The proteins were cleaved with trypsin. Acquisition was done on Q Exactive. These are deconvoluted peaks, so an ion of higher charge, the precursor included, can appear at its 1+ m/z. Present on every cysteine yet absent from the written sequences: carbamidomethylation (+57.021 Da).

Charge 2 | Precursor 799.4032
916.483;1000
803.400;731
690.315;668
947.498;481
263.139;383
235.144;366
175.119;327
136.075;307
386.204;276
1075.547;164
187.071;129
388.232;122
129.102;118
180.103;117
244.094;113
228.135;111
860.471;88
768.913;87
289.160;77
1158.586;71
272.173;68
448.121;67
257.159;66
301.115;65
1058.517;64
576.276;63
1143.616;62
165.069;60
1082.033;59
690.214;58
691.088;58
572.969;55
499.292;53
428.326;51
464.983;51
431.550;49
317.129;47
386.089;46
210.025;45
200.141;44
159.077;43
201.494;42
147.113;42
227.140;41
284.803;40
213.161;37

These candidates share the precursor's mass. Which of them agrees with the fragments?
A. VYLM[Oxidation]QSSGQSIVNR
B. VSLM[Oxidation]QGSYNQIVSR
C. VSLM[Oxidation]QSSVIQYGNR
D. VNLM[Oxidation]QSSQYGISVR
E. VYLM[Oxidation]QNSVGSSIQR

(A)

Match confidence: near certain, 99%
Peaks accounted for: 136.08: immonium Y; 175.12: y1; 235.14: a2; 263.14: b2; 289.16: y2; 386.20: internal-GQSI; 388.23: y3; 860.47: y8; 947.50: y9; 1058.52: y10-NH3; 1075.55: y10; 1158.59: y11-CH4SO